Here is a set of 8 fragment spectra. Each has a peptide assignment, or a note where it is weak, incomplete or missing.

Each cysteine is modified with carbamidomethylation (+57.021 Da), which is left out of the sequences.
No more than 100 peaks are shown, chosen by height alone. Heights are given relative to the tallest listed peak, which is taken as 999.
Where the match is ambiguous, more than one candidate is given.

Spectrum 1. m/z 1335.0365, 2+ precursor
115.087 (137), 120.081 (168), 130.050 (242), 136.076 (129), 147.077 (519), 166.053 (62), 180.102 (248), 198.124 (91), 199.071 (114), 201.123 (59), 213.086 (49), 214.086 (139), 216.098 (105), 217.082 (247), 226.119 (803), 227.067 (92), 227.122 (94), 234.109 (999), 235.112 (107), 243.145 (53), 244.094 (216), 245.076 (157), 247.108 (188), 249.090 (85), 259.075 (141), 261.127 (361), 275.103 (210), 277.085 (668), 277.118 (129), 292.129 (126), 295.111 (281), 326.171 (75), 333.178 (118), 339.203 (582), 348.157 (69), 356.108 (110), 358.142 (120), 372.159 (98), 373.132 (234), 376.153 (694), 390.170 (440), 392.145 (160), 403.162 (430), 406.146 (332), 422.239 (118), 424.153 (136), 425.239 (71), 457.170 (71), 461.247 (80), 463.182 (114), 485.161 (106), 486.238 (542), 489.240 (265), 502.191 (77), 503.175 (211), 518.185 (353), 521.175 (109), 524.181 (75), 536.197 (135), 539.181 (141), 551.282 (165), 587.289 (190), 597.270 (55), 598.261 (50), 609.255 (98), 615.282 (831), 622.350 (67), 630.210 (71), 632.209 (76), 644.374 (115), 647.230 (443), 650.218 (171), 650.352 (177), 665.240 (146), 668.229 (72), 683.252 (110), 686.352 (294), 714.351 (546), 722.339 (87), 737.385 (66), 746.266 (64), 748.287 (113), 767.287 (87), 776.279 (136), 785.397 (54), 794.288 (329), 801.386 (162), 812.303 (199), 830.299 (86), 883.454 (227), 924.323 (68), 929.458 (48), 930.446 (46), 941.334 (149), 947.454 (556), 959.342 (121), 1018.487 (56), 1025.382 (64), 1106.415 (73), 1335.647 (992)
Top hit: EYQDEFM(+15.99)FNDGSGDAPQLM(+15.99)EVSQ
Est. probability: 0.99
Chemical formula: C112H161N27O45S2 | Share of listed intensity explained: 55% | Bond coverage: 12 of 22 | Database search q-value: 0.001
Matched peaks:
| m/z | ion |
|---|---|
| 120.081 | imm(F) |
| 130.050 | y1-NH3 |
| 136.076 | imm(Y) |
| 147.077 | y1 |
| 216.098 | y2-H2O |
| 217.082 | y2-NH3 |
| 234.109 | y2 |
| 235.112 | y2 iso1 |
| 244.094 | internal GDA |
| 275.103 | b2-H2O |
| 333.178 | y3 |
| 339.203 | internal PQL |
| 358.142 | internal M(+15.99)EV-H2O |
| 372.159 | internal LM(+15.99)E-H2O |
| 376.153 | internal M(+15.99)EV |
| 390.170 | internal LM(+15.99)E |
| 392.145 | internal DEF |
| 403.162 | b3-H2O |
| 406.146 | internal EFM(+15.99)-H2O |
| 424.153 | internal EFM(+15.99) |
| 463.182 | internal M(+15.99)EVS |
| 486.238 | internal PQLM(+15.99) |
| 489.240 | internal LM(+15.99)EV |
| 518.185 | b4-H2O |
| 524.181 | internal M(+15.99)FND |
| 536.197 | b4 |
| 539.181 | internal DEFM(+15.99) |
| 609.255 | y5 |
| 615.282 | internal PQLM(+15.99)E |
| 647.230 | b5-H2O |
| 665.240 | b5 |
| 714.351 | internal PQLM(+15.99)EV |
| 722.339 | y6 |
| 812.303 | b6 |
| 883.454 | y8-CH4SO |
| 941.334 | b7-H2O |
| 947.454 | y8 |
| 959.342 | b7 |
| 1018.487 | y9 |
| 1106.415 | b8 |

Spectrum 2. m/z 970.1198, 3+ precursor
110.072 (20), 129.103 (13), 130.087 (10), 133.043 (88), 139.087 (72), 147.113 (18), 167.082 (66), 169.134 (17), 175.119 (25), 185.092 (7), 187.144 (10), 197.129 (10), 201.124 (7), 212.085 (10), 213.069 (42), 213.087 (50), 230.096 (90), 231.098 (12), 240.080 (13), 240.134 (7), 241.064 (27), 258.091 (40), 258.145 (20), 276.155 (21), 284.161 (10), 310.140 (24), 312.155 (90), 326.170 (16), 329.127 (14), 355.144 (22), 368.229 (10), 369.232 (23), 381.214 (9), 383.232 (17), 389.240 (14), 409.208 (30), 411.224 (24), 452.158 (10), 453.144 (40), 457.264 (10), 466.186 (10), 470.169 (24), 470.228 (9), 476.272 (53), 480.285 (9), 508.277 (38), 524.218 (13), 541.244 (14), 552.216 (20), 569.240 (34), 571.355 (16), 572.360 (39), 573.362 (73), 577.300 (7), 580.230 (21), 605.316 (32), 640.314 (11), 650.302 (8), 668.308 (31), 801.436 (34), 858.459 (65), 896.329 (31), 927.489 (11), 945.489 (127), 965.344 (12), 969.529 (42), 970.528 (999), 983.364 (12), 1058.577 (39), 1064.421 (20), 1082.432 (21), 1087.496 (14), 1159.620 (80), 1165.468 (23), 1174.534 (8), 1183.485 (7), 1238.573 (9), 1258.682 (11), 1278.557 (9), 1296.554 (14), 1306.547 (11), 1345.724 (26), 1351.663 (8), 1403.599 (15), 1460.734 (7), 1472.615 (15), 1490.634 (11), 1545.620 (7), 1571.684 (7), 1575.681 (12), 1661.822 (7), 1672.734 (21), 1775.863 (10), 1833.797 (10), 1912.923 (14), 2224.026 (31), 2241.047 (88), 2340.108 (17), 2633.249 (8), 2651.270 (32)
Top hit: CPPDVVPACHNSNDSVTISGPVESLEK
Est. probability: 0.99
Chemical formula: C121H194N34O45S2 | Share of listed intensity explained: 45% | Bond coverage: 20 of 26 | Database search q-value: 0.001
Matched peaks:
| m/z | ion |
|---|---|
| 110.072 | imm(H) |
| 129.103 | y1-H2O |
| 130.087 | y1-NH3 |
| 133.043 | a1 |
| 147.113 | y1 |
| 169.134 | internal VP-CO |
| 185.092 | internal PD-CO |
| 197.129 | internal VP |
| 201.124 | internal VT |
| 213.087 | internal PD |
| 230.096 | a2 |
| 231.098 | a2 iso1 |
| 240.080 | b2-H2O |
| 258.091 | b2 |
| 258.145 | y2-H2O |
| 276.155 | y2 |
| 310.140 | internal PPD |
| 312.155 | internal PDV |
| 326.170 | internal PVE |
| 329.127 | internal PAC |
| 355.144 | b3 |
| 389.240 | y3 |
| 409.208 | internal PPDV |
| 411.224 | internal PDVV |
| 452.158 | b4-H2O |
| 466.186 | internal PACH |
| 470.169 | b4 |
| 476.272 | y4 |
| 508.277 | internal PPDVV |
| 541.244 | a5 |
| 569.240 | b5 |
| 580.230 | internal PACHN |
| 605.316 | y5 |
| 640.314 | a6 |
| 650.302 | b6-H2O |
| 668.308 | b6 |
| 801.436 | y7 |
| 858.459 | y8 |
| 945.489 | y9 |
| 1058.577 | y10 |
| 1159.620 | y11 |
| 1258.682 | y12 |
| 1345.724 | y13 |
| 1545.620 | b14-H2O |
| 1661.822 | y16 |
| 1775.863 | y17 |
| 1912.923 | y18 |
| 2224.026 | y21-NH3 |
| 2241.047 | y21 |
| 2340.108 | y22 |
| 2651.270 | y25 |

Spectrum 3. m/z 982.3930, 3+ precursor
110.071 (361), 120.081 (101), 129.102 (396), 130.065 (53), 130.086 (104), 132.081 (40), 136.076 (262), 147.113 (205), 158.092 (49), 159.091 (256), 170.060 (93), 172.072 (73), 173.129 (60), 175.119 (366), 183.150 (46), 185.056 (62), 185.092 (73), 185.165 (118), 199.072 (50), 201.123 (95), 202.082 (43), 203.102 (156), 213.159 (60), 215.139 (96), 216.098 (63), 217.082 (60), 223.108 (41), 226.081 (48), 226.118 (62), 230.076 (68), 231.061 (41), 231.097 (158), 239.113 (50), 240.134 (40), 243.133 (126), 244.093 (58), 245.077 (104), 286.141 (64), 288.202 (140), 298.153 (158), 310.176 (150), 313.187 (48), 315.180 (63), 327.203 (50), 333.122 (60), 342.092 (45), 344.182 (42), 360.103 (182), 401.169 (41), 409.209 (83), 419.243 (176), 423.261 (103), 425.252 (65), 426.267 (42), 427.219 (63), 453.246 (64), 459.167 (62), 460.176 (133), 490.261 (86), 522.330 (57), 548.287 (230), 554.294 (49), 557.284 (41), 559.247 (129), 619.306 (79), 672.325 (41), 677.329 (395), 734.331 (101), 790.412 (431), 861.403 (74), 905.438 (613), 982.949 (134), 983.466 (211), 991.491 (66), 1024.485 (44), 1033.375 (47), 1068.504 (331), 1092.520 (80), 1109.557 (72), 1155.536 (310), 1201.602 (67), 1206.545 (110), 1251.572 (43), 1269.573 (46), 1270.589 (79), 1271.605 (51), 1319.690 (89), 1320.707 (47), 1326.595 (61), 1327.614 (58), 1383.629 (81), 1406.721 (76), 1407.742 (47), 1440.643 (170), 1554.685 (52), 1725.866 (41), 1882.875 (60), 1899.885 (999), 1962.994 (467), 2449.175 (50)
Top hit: WKDEDDEDDNENGGGNSYDIEEMLR
Est. probability: 0.99
Chemical formula: C119H173N33O53S | Share of listed intensity explained: 38% | Bond coverage: 17 of 24 | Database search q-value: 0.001
Matched peaks:
| m/z | ion |
|---|---|
| 136.076 | imm(Y) |
| 158.092 | b2++ |
| 159.091 | imm(W) |
| 172.072 | internal GGG |
| 175.119 | y1 |
| 288.202 | y2 |
| 298.153 | b2-NH3 |
| 315.180 | b2 |
| 342.092 | internal DED-H2O |
| 360.103 | internal DED |
| 419.243 | y3 |
| 548.287 | y4 |
| 559.247 | b4 |
| 677.329 | y5 |
| 790.412 | y6 |
| 905.438 | y7 |
| 1033.375 | b8 |
| 1068.504 | y8 |
| 1155.536 | y9 |
| 1251.572 | y10-H2O |
| 1269.573 | y10 |
| 1326.595 | y11 |
| 1383.629 | y12 |
| 1440.643 | y13 |
| 1554.685 | y14 |

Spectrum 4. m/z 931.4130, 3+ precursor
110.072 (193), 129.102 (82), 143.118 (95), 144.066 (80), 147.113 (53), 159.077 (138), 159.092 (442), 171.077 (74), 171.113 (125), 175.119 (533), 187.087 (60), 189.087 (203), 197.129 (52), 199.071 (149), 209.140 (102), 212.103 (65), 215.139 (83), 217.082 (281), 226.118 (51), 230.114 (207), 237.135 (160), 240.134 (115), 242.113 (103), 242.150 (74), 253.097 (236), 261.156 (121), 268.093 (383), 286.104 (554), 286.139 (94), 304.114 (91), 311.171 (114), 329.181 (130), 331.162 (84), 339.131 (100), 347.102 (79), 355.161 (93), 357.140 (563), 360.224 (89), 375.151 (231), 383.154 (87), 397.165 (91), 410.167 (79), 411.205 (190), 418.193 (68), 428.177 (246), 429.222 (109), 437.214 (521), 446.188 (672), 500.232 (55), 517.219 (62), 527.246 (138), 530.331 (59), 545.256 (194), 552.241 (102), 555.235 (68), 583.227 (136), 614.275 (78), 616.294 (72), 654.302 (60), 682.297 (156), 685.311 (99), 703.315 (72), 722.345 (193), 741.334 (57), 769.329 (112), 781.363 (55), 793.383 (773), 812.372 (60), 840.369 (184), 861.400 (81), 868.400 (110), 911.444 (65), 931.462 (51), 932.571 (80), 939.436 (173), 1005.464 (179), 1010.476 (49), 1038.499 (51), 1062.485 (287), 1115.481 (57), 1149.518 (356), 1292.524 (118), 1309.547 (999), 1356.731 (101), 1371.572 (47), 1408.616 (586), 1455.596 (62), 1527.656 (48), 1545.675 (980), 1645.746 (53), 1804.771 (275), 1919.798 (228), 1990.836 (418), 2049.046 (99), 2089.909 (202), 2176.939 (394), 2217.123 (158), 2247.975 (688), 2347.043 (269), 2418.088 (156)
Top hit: DTSAAVASVADCVHVCSGPDAGLDFDR
Est. probability: 0.99
Chemical formula: C114H178N34O44S2 | Share of listed intensity explained: 73% | Bond coverage: 21 of 26 | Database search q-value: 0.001
Matched peaks:
| m/z | ion |
|---|---|
| 110.072 | imm(H) |
| 143.118 | internal AV-CO |
| 159.077 | internal SA |
| 171.113 | internal AV |
| 175.119 | y1 |
| 189.087 | a2 |
| 199.071 | b2-H2O |
| 209.140 | internal VH-CO |
| 212.103 | internal SAA-H2O |
| 217.082 | b2 |
| 230.114 | internal SAA |
| 237.135 | internal VH |
| 242.113 | internal SGP |
| 242.150 | internal AAV |
| 286.104 | b3-H2O |
| 286.139 | internal VAD |
| 304.114 | b3 |
| 329.181 | internal SAAV |
| 331.162 | internal TSAA |
| 347.102 | internal ADC |
| 357.140 | b4-H2O |
| 375.151 | b4 |
| 397.165 | internal CVH |
| 418.193 | a5 |
| 428.177 | b5-H2O |
| 437.214 | y3 |
| 446.188 | b5 |
| 527.246 | b6-H2O |
| 545.256 | b6 |
| 552.241 | y4 |
| 616.294 | b7 |
| 685.311 | b8-H2O |
| 722.345 | y6 |
| 793.383 | y7 |
| 1005.464 | y9 |
| 1062.485 | y10 |
| 1115.481 | y21-H2O++ |
| 1149.518 | y11 |
| 1292.524 | y12-NH3 |
| 1309.547 | y12 |
| 1408.616 | y13 |
| 1527.656 | y14-H2O |
| 1545.675 | y14 |
| 1804.771 | y16 |
| 1919.798 | y17 |
| 1990.836 | y18 |
| 2089.909 | y19 |
| 2176.939 | y20 |
| 2247.975 | y21 |
| 2347.043 | y22 |
| 2418.088 | y23 |

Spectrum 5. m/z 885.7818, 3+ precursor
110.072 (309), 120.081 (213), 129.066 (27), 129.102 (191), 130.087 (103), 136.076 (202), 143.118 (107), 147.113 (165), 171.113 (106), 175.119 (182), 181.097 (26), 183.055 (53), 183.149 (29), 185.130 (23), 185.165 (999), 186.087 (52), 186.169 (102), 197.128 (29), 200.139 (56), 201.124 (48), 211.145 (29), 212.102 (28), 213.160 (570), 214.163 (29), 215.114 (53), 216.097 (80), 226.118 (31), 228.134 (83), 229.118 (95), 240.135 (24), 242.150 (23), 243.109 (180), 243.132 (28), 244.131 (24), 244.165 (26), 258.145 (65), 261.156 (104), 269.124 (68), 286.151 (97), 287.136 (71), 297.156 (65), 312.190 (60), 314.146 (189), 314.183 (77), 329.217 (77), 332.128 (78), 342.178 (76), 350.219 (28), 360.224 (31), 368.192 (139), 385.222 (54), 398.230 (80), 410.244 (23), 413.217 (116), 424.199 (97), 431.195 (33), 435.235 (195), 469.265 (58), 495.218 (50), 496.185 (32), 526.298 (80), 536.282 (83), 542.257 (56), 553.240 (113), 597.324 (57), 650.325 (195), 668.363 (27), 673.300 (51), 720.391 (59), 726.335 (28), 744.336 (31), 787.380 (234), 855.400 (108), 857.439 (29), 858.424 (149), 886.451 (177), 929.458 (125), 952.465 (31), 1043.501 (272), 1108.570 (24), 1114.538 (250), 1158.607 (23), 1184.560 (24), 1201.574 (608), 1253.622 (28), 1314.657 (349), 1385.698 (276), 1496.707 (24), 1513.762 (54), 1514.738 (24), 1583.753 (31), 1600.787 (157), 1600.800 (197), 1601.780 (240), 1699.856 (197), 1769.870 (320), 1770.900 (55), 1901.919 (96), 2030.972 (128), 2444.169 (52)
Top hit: LVAGGGAVEMAVSQALSANAAHNTPYR
Est. probability: 0.99
Chemical formula: C113H183N35O37S | Share of listed intensity explained: 65% | Bond coverage: 20 of 26 | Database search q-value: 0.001
Matched peaks:
| m/z | ion |
|---|---|
| 110.072 | imm(H) |
| 129.066 | internal AG |
| 136.076 | imm(Y) |
| 143.118 | internal VA-CO |
| 171.113 | internal VA |
| 175.119 | y1 |
| 185.130 | internal AL |
| 185.165 | a2 |
| 186.087 | internal AN |
| 186.169 | a2 iso1 |
| 201.124 | internal LS |
| 213.160 | b2 |
| 214.163 | b2 iso1 |
| 216.097 | internal SQ |
| 228.134 | internal VAG |
| 229.118 | internal VE |
| 240.135 | internal AVS-H2O |
| 243.109 | internal AGGG |
| 258.145 | internal AVS |
| 269.124 | internal SQA-H2O |
| 287.136 | internal SQA |
| 332.128 | internal EMA |
| 431.195 | internal AVEM |
| 435.235 | y3 |
| 526.298 | b7 |
| 536.282 | y4 |
| 650.325 | y5 |
| 787.380 | y6 |
| 858.424 | y7 |
| 929.458 | y8 |
| 1043.501 | y9 |
| 1114.538 | y10 |
| 1184.560 | y11-NH3 |
| 1201.574 | y11 |
| 1253.622 | b14-NH3 |
| 1314.657 | y12 |
| 1385.698 | y13 |
| 1496.707 | y14-NH3 |
| 1513.762 | y14 |
| 1583.753 | y15-NH3 |
| 1600.787 | y15 |
| 1601.780 | y15 iso1 |
| 1699.856 | y16 |
| 1770.900 | y17 |
| 1901.919 | y18 |
| 2030.972 | y19 |

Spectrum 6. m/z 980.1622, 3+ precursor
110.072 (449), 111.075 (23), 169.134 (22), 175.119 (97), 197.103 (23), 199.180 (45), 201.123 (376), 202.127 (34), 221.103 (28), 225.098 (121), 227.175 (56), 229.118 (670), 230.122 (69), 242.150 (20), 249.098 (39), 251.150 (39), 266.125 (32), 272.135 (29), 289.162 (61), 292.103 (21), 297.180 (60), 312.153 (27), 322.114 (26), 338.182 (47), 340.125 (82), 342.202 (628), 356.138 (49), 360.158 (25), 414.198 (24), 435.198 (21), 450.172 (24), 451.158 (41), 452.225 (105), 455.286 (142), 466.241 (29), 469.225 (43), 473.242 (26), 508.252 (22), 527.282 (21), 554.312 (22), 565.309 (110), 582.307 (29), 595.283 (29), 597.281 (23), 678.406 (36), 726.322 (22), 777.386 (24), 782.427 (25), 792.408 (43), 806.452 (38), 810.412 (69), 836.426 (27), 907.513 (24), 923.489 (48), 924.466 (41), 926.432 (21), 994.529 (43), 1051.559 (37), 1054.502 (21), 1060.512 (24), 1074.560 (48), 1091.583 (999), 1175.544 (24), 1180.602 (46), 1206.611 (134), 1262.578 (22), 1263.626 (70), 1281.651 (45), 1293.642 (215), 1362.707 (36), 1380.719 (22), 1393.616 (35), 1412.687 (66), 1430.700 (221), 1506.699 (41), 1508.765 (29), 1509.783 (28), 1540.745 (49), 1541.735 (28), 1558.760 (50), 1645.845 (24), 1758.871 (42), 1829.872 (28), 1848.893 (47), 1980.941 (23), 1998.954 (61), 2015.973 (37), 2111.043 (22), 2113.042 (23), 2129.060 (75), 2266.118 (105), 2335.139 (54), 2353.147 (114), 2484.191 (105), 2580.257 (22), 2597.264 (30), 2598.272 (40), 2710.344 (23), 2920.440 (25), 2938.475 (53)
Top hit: DLLLMSHLQETVQHSDPSTQILYNR
Est. probability: 0.99
Chemical formula: C127H204N36O42S | Share of listed intensity explained: 86% | Bond coverage: 21 of 24 | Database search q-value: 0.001
Matched peaks:
| m/z | ion |
|---|---|
| 110.072 | imm(H) |
| 111.075 | imm(H) iso1 |
| 175.119 | y1 |
| 197.103 | internal SH-CO |
| 199.180 | internal LL-CO |
| 201.123 | a2 |
| 202.127 | a2 iso1 |
| 225.098 | internal SH |
| 227.175 | internal LL |
| 229.118 | b2 |
| 230.122 | b2 iso1 |
| 242.150 | internal LQ |
| 251.150 | internal HL |
| 266.125 | internal QH |
| 272.135 | y2-NH3 |
| 289.162 | y2 |
| 322.114 | internal HSD-H2O |
| 338.182 | internal SHL |
| 340.125 | internal HSD |
| 342.202 | b3 |
| 356.138 | internal MSH |
| 414.198 | internal PSTQ |
| 435.198 | y3-NH3 |
| 452.225 | y3 |
| 455.286 | b4 |
| 466.241 | internal SHLQ |
| 469.225 | internal LMSH |
| 508.252 | internal HLQE |
| 527.282 | internal PSTQI |
| 565.309 | y4 |
| 782.427 | a7 |
| 792.408 | b7-H2O |
| 806.452 | y6 |
| 810.412 | b7 |
| 994.529 | y8 |
| 1051.559 | b9 |
| 1074.560 | y9-NH3 |
| 1091.583 | y9 |
| 1180.602 | b10 |
| 1206.611 | y10 |
| 1281.651 | b11 |
| 1293.642 | y11 |
| 1362.707 | b12-H2O |
| 1380.719 | b12 |
| 1412.687 | y12-H2O |
| 1430.700 | y12 |
| 1508.765 | b13 |
| 1540.745 | y13-H2O |
| 1558.760 | y13 |
| 1645.845 | b14 |
| 1758.871 | y15 |
| 1829.872 | b16-H2O |
| 1998.954 | y17-NH3 |
| 2015.973 | y17 |
| 2111.043 | y18-H2O |
| 2129.060 | y18 |
| 2266.118 | y19 |
| 2335.139 | y20-H2O |
| 2353.147 | y20 |
| 2484.191 | y21 |
| 2580.257 | y22-NH3 |
| 2597.264 | y22 |
| 2598.272 | y22 iso1 |
| 2710.344 | y23 |
| 2938.475 | precursor |

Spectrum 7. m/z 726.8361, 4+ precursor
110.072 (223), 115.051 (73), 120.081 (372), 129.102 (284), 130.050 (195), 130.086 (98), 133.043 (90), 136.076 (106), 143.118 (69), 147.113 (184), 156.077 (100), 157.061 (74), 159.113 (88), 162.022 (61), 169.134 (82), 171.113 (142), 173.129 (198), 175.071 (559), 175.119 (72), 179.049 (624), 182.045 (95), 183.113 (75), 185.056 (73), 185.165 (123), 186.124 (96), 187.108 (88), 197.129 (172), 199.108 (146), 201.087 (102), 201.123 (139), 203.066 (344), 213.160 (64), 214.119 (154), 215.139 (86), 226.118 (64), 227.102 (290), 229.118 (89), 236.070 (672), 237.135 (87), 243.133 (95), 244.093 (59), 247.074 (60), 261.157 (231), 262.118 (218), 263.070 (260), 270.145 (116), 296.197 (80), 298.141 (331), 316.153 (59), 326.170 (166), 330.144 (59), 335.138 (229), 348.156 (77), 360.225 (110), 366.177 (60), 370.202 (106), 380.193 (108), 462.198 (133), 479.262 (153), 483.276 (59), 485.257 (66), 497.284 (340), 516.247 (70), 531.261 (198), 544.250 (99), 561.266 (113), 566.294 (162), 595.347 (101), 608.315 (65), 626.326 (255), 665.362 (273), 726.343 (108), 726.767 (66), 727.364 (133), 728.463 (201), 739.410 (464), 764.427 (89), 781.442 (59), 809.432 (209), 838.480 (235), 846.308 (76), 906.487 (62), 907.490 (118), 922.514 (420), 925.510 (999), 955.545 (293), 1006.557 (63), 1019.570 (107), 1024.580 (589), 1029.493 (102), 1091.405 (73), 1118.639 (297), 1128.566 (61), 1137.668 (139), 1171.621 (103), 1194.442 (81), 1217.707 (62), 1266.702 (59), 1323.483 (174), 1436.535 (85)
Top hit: DSIDMVNM(+15.99)KDDDNEELVSVIEHVNK
Est. probability: 0.50
Other contenders: DSIDM(+15.99)VNMKDDDNEELVSVIEHVNK, probability 0.45
Same sequence; the site is what is uncertain.
Matched peaks for the leading candidate:
| m/z | ion |
|---|---|
| 110.072 | imm(H) |
| 129.102 | y1-H2O |
| 130.086 | y1-NH3 |
| 147.113 | y1 |
| 175.071 | a2 |
| 185.056 | b2-H2O |
| 203.066 | b2 |
| 261.157 | y2 |
| 298.141 | b3-H2O |
| 316.153 | b3 |
| 360.225 | y3 |
| 366.177 | internal EHV |
| 380.193 | internal IEH |
| 479.262 | internal VIEH |
| 497.284 | y4 |
| 608.315 | y5-H2O |
| 626.326 | y5 |
| 739.410 | y6 |
| 838.480 | y7 |
| 925.510 | y8 |
| 1024.580 | y9 |
| 1137.668 | y10 |
| 1266.702 | y11 |

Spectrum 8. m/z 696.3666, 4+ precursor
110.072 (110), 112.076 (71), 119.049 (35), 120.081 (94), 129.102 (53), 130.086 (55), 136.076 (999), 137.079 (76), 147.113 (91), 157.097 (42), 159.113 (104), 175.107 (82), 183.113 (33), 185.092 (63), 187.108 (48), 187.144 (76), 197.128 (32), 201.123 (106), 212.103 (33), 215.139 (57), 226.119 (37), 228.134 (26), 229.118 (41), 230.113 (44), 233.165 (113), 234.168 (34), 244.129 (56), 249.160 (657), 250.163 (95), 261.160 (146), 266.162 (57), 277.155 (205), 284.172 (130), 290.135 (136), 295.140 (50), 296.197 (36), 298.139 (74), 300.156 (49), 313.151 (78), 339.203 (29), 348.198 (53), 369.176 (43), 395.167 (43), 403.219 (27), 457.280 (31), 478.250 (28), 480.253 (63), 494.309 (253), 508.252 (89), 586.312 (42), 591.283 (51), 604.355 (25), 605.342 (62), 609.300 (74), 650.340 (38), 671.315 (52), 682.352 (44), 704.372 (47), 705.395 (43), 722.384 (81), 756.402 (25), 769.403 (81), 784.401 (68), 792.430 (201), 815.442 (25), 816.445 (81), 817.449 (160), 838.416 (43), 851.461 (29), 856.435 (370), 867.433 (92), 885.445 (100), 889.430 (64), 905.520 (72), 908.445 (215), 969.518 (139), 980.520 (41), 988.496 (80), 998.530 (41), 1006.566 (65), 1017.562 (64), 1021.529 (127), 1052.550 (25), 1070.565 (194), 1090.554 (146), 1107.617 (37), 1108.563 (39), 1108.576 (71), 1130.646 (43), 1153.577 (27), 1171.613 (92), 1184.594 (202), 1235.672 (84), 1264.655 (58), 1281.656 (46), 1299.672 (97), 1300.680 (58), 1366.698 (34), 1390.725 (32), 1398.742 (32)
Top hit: YLAADHLTIADLSVGATTISM(+15.99)QPLHK
Est. probability: 0.99
Chemical formula: C123H200N32O39S | Share of listed intensity explained: 65% | Bond coverage: 16 of 25 | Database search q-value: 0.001
Matched peaks:
| m/z | ion |
|---|---|
| 110.072 | imm(H) |
| 129.102 | y1-H2O |
| 130.086 | y1-NH3 |
| 136.076 | imm(Y) |
| 137.079 | imm(Y) iso1 |
| 147.113 | y1 |
| 157.097 | internal VG |
| 159.113 | internal SV-CO |
| 183.113 | internal LS-H2O |
| 187.108 | internal SV |
| 187.144 | internal LT-CO |
| 197.128 | internal LT-H2O |
| 201.123 | internal LS |
| 212.103 | internal GAT-H2O |
| 215.139 | internal LT |
| 226.119 | internal QP |
| 228.134 | internal VGA |
| 229.118 | internal DL |
| 230.113 | internal GAT |
| 244.129 | internal SVG |
| 249.160 | a2 |
| 250.163 | a2 iso1 |
| 266.162 | y2-H2O |
| 277.155 | b2 |
| 284.172 | y2 |
| 300.156 | internal IAD |
| 339.203 | internal QPL |
| 395.167 | internal AADH |
| 403.219 | internal TTIS |
| 494.309 | y4 |
| 586.312 | y10++ |
| 605.342 | y5-NH3 |
| 650.340 | y12++ |
| 671.315 | b6 |
| 756.402 | a7 |
| 769.403 | y6 |
| 784.401 | b7 |
| 838.416 | y7-H2O |
| 856.435 | y7 |
| 867.433 | b8-H2O |
| 885.445 | b8 |
| 905.520 | y8-CH4SO |
| 969.518 | y8 |
| 980.520 | b9-H2O |
| 998.530 | b9 |
| 1006.566 | y9-CH4SO |
| 1052.550 | y9-H2O |
| 1070.565 | y9 |
| 1107.617 | y10-CH4SO |
| 1171.613 | y10 |
| 1184.594 | b11 |
| 1235.672 | y12-CH4SO |
| 1281.656 | y12-H2O |
| 1299.672 | y12 |
| 1300.680 | y12 iso1 |
| 1366.698 | b13-H2O |
| 1398.742 | y13 |

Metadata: Species listed for the study: Spodoptera frugiperda and Trichoplusia ni. Proteins were cut into peptides with trypsin. Fragment peaks have been charge-reduced to 1+ wherever their charge could be determined.